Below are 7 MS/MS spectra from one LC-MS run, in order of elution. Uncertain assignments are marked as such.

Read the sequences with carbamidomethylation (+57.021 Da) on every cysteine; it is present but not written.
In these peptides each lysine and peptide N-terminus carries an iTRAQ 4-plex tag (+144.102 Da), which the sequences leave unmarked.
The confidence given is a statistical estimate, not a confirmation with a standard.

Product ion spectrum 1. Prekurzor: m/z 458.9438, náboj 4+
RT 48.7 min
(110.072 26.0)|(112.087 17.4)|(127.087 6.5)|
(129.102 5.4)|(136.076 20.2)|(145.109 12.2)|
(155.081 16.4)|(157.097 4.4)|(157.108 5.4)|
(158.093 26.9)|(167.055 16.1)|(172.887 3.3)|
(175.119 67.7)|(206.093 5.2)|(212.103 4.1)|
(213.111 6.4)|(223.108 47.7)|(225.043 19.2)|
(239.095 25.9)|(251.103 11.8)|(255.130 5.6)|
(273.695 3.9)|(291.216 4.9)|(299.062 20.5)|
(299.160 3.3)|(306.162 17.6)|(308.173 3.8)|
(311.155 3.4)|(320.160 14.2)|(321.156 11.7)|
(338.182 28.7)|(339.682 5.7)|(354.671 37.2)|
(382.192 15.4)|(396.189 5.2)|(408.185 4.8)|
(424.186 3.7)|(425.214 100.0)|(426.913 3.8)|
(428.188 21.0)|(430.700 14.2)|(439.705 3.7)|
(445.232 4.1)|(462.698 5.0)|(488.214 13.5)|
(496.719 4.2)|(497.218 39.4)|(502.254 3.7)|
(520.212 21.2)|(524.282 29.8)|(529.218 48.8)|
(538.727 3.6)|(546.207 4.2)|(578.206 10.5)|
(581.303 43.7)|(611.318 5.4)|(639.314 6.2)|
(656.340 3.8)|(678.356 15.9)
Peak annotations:
H immonium	110.072
R-NH3 immonium	112.087
internal PG-CO	127.087
internal GV-CO	129.102
Y immonium	136.076
intact tag	145.109
internal PG	155.081
internal GV	157.097
y1-H2O	157.108
y1-NH3	158.093
y1	175.119
y3++	213.111
internal SY-CO	223.108
internal SY	251.103
b1	308.173
b4-H2O++	311.155
b4++	320.160
y2-NH3	321.156
y2	338.182
y6++	339.682
b5-H3PO4++	354.671
y3-NH3	408.185
y3	425.214
b6-H3PO4++	428.188
b2	445.232
b3	502.254
y4	524.282
b8-H3PO4++	529.218
b8++	578.206
y5	581.303
a4	611.318
b4	639.314
y6	678.356
Proposed peptide: YHGHS(ph)M(ox)SDPGVSYR [90%] or YHGHSM(ox)S(ph)DPGVSYR [5%]
Positional isomers that this scan does not fully resolve.
Error: -0.5 ppm
Bond coverage: 10 of 13
From protein: Pyruvate dehydrogenase E1 component subunit alpha, somatic form, mitochondrial (Pdha1, P35486)
Protein positions: 289-302

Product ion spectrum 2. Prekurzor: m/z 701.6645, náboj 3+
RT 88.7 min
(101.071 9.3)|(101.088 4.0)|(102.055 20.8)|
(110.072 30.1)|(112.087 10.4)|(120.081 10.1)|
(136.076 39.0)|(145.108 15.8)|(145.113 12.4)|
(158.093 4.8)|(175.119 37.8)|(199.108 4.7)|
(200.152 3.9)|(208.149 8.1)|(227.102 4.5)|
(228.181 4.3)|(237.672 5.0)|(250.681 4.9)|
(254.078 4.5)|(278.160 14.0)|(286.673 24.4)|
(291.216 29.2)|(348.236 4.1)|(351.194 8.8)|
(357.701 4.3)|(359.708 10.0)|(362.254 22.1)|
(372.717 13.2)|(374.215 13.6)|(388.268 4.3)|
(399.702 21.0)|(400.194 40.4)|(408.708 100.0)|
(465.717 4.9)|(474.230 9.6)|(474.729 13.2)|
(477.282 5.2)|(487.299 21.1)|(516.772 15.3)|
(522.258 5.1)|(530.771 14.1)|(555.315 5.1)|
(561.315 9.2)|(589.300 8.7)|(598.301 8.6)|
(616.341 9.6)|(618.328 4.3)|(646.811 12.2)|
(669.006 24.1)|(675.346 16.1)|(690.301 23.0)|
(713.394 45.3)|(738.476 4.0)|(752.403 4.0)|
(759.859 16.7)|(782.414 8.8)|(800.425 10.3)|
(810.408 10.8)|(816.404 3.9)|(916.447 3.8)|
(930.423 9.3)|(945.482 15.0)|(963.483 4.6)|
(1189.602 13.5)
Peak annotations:
Q immonium	101.071
E immonium	102.055
R-NH3 immonium	112.087
Y immonium	136.076
intact tag	145.108
y1-NH3	158.093
y1	175.119
internal PE-CO	199.108
internal PE	227.102
b3-NH3++	278.160
b3++	286.673
b4++	351.194
y3	374.215
b5-H2O++	399.702
b5-NH3++	400.194
b5++	408.708
b6-NH3++	465.717
b6++	474.230
y4	487.299
b7-NH3++	522.258
b7++	530.771
b3-NH3	555.315
y5	616.341
b9-H3PO4++	646.811
prec-H3PO4+++	669.006
y6	713.394
b11-H3PO4++	759.859
y7-H3PO4	782.414
b5	816.404
b6-NH3	930.423
y8-H3PO4	945.482
y10-H3PO4	1189.602
Proposed peptide: RRDEDMLYS(ph)PELAQR [99%]
Error: -1.0 ppm
Bond coverage: 10 of 14
From protein: WW domain-binding protein 11 (Wbp11, Q923D5)
Protein positions: 229-243

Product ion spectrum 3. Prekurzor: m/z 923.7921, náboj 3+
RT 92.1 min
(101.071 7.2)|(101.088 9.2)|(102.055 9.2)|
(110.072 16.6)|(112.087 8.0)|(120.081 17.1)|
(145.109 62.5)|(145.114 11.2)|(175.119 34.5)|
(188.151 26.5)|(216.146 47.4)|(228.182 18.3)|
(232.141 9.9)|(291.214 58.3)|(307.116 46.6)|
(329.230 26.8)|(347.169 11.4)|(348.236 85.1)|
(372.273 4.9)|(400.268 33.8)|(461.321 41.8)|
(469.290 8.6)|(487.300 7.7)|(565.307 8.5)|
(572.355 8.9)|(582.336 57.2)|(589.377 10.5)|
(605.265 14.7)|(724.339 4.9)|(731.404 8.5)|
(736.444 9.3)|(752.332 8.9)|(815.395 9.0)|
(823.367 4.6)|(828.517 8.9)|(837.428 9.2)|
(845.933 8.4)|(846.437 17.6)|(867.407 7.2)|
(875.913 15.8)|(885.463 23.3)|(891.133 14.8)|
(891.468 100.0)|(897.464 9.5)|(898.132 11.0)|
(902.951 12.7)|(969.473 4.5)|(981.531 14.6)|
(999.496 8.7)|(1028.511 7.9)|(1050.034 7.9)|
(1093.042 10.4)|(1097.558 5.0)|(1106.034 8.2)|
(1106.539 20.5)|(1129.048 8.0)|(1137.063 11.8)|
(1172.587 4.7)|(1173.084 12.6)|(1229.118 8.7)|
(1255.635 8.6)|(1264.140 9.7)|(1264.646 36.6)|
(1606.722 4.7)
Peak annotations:
Q immonium	101.071
R-NH3 immonium	112.087
F immonium	120.081
intact tag	145.109
a1	188.151
b1	216.146
y1	291.214
b2	329.230
y2	348.236
a3	372.273
b3	400.268
y3	461.321
b4-H2O	469.290
b4	487.300
y4-NH3	572.355
y4	589.377
y5	736.444
b6-H3PO4	828.517
b14-H3PO4++	845.933
prec-H3PO4+++	891.133
b15-H3PO4++	902.951
y7	981.531
y16-NH3++	1050.034
y17-H3PO4++	1093.042
b18-H3PO4++	1106.034
b18-H3PO4++ isotope	1106.539
Proposed peptide: ALASS(ph)KQSSSSRDDNMFQIGK [35%] or ALASSKQS(ph)SSSRDDNMFQIGK [15%] or ALASSKQSS(ph)SSRDDNMFQIGK [15%] or ALASSKQSSS(ph)SRDDNMFQIGK [15%]
Positional isomers that this scan does not fully resolve.

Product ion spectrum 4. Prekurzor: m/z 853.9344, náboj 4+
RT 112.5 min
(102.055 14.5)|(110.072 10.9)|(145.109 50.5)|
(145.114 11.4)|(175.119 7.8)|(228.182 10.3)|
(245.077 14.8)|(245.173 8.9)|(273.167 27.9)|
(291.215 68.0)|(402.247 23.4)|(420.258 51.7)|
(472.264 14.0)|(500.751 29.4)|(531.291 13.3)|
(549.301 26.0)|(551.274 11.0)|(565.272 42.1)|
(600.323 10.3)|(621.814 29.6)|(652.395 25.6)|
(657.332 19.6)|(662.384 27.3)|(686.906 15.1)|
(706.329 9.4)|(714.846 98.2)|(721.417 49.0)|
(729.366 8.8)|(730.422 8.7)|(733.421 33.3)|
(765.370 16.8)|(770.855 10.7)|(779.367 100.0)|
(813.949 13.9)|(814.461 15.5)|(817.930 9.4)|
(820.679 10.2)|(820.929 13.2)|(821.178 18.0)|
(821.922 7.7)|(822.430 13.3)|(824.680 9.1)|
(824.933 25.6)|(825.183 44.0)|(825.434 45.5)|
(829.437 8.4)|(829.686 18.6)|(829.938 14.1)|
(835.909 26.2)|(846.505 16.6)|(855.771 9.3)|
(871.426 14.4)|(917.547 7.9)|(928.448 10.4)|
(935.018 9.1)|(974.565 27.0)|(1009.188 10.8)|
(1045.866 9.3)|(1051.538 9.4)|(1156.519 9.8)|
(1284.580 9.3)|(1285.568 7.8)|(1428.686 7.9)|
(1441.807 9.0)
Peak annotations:
E immonium	102.055
intact tag	145.109
internal DE	245.077
a1	245.173
b1	273.167
y1	291.215
y2-H2O	402.247
y2	420.258
b3	472.264
b7++	500.751
y3-H2O	531.291
y3	549.301
b8++	565.272
b4	600.323
b9++	621.814
y10++	652.395
b10++	657.332
y4	662.384
y11-H3PO4++	686.906
b11-NH3++	706.329
b11++	714.846
b5	729.366
y12-H3PO4++	730.422
y5	733.421
b12-NH3++	770.855
b12++	779.367
prec-H3PO4++++	829.437
prec-H3PO4++++ isotope	829.686
prec-H3PO4++++ 2nd isotope	829.938
b13++	835.909
y6	846.505
b14++	871.426
y7	917.547
b15++	928.448
y8	974.565
b11	1428.686
Proposed peptide: QAQQERDELADEIANSS(ph)GKGALALEEK [90%] or QAQQERDELADEIANS(ph)SGKGALALEEK [10%]
Positional isomers that this scan does not fully resolve.
Error: +5.9 ppm
Bond coverage: 22 of 26
From protein: Myosin-9 (Myh9, Q8VDD5)
Protein positions: 1698-1724

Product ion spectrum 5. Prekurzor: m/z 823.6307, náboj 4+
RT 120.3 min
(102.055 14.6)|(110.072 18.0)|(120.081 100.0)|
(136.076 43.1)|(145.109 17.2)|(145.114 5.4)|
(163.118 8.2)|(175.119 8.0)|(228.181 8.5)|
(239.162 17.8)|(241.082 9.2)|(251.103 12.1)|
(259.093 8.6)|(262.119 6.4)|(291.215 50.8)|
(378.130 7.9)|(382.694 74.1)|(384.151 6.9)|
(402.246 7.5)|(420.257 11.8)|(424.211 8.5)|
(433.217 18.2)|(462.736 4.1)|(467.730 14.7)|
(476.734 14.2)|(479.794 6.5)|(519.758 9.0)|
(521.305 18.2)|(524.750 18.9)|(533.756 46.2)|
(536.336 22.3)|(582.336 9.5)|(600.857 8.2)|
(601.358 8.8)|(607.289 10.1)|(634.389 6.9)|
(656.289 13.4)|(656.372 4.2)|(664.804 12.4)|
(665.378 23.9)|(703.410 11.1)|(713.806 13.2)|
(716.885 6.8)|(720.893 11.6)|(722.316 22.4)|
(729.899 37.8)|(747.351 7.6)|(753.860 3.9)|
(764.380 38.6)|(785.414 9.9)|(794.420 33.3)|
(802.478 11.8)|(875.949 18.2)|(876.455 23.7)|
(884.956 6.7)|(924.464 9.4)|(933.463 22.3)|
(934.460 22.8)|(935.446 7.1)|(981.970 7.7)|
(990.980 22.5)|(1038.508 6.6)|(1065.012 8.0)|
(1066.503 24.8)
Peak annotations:
E immonium	102.055
F immonium	120.081
Y immonium	136.076
intact tag	145.109
internal EE-H2O	241.082
internal EE	259.093
internal NF	262.119
y1	291.215
internal FDD	378.130
b6++	382.694
y2-H2O	402.246
y2	420.257
b7-H2O++	424.211
b7++	433.217
b8-H2O++	467.730
b8++	476.734
y7-H3PO4++	479.794
y3	521.305
b9-H2O++	524.750
b9++	533.756
y8-H3PO4++	536.336
y9-H3PO4++	600.857
y9-H3PO4++ isotope	601.358
b10++	607.289
y4	634.389
b11-NH3++	656.289
b11++	664.804
y10-H3PO4++	665.378
y5-H3PO4	703.410
b12-NH3++	713.806
b12++	722.316
y11-H3PO4++	729.899
b6-NH3	747.351
b6	764.380
y12-H3PO4++	794.420
y6-H3PO4	802.478
y13-H3PO4++	875.949
y13-H3PO4++ isotope	876.455
y14-H3PO4++	933.463
y15-H3PO4++	990.980
a9	1038.508
b9	1066.503
Proposed peptide: FRGSGDTSNFDDYEEEEIRVS(ph)ITEK [99%]
Error: +2.3 ppm
Bond coverage: 11 of 24
From protein: cAMP-dependent protein kinase catalytic subunit beta (Prkacb, P68181)
Protein positions: 319-343

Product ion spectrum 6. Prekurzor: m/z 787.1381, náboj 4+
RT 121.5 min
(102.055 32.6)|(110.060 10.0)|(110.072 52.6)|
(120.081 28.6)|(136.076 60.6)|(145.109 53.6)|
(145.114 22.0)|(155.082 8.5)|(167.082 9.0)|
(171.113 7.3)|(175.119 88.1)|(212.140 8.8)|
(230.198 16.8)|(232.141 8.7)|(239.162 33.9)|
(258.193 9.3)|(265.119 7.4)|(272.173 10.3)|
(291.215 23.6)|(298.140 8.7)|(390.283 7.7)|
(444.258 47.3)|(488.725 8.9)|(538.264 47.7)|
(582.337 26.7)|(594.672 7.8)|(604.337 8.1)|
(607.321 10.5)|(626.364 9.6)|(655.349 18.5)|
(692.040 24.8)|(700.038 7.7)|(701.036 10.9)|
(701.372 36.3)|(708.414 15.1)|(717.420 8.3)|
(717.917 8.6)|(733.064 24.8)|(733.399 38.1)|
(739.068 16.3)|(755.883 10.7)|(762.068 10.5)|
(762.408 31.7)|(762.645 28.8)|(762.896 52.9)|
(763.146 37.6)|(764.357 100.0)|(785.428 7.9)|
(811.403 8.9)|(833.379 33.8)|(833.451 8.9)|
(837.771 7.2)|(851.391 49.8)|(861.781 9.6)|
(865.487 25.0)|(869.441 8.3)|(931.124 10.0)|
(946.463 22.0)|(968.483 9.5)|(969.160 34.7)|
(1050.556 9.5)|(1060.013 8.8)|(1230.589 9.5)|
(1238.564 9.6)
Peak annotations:
E immonium	102.055
Y immonium	136.076
intact tag	145.109
y1	175.119
a1	230.198
b1	258.193
internal PEA	298.140
b3	444.258
y4	538.264
b4	607.321
b9++	655.349
b14+++	701.372
b15+++	739.068
y11-H3PO4++	755.883
prec-H3PO4++++	762.645
prec-H3PO4++++ isotope	762.896
prec-H3PO4++++ 2nd isotope	763.146
y6	764.357
b6-H2O	833.379
b6	851.391
y8-H3PO4	946.463
y10-H3PO4	1238.564
Proposed peptide: LGEYEDVSKVEKYEIS(ph)PEAYER [99%]
Error: -1.2 ppm
Bond coverage: 10 of 21
From protein: Tubulin-folding cofactor B (Tbcb, Q9D1E6)
Protein positions: 95-116

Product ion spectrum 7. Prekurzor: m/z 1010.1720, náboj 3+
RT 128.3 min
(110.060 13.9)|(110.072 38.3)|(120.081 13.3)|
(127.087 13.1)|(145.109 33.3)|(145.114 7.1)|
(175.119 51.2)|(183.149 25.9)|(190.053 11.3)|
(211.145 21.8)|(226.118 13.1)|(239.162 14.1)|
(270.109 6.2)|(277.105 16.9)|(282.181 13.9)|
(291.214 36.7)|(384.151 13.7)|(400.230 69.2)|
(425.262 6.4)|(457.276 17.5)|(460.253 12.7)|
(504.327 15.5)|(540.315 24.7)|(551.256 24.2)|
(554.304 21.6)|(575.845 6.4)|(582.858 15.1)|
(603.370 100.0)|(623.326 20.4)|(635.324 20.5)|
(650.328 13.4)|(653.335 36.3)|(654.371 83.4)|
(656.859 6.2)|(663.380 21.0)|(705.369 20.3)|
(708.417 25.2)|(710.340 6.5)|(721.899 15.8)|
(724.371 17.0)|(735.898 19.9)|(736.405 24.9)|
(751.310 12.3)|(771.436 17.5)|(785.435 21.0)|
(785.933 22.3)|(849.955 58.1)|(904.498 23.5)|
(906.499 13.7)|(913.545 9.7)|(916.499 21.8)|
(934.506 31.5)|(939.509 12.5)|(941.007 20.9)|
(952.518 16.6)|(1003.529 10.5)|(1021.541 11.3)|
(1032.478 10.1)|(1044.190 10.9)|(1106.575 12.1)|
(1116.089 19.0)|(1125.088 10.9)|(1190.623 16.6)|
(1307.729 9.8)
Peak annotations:
intact tag	145.109
y1	175.119
internal PL-CO	183.149
internal PL	211.145
internal PQ	226.118
internal DGP	270.109
internal PLA	282.181
y3	400.230
b6++	457.276
b8-H3PO4++	540.315
y10-H2O++	551.256
b3	603.370
y6-H3PO4	653.335
b10-H3PO4++	654.371
y7-H3PO4	724.371
b11-H3PO4++	735.898
b11-H3PO4++ isotope	736.405
y6	751.310
b12-H3PO4++	785.435
b12-H3PO4++ isotope	785.933
b13-H3PO4++	849.955
b14-H3PO4++	906.499
b6	913.545
y9-H3PO4	934.506
y10-H3PO4	1021.541
y9	1032.478
b10-H3PO4	1307.729
Proposed peptide: KADGPRPS(ph)LDYVELSPLAPSS(ph)PQR [85%]
Error: +7.6 ppm
Bond coverage: 6 of 23
From protein: TRIO and F-actin-binding protein (Triobp, Q99KW3)
Protein positions: 1584-1607

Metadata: The sample originates from Mus musculus. Sample conditions: material: primary astrocytes; extract: singly phosphorylated peptides; fraction: 2. Proteolysis was carried out with trypsin. Data acquired on Q Exactive.